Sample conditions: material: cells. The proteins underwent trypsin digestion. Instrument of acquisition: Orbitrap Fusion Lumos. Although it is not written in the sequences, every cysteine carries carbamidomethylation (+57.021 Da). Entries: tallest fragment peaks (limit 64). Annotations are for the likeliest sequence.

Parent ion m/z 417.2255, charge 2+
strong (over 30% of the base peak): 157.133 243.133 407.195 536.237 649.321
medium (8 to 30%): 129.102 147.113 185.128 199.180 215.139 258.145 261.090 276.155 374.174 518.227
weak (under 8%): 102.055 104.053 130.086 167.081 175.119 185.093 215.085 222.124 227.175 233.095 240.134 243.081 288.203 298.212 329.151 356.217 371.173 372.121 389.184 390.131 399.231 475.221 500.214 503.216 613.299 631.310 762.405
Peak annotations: 147.11 y1, 276.16 y2, 407.20 y3, 536.24 y4, 649.32 y5, 762.41 y6, 185.13 b2, 298.21 b3, 129.10 y1-H2O, 130.09 y1-NH3, 258.15 y2-H2O, 389.18 y3-H2O, 518.23 y4-H2O, 631.31 y5-H2O, 157.13 a2, 199.18 LI-CO internal, 215.14 IE-CO internal, 227.18 LI internal, 233.10 EM-CO internal, 243.08 EM-H2O internal, 243.13 IE internal, 261.09 EM internal, 356.22 LIE internal, 372.12 EME-H2O internal, 374.17 IEM internal, 390.13 EME internal, 503.22 IEME internal, 102.06 imm E, 104.05 imm M
Call: ALIEMEK (99%)
Chemical formula: C36H64N8O12S | Mass error: +0.0 ppm | Matched intensity: 94% | Bonds covered: 6 of 6 | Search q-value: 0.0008 | Observed mass: 832.436 Da | Residues the ladder does not order: none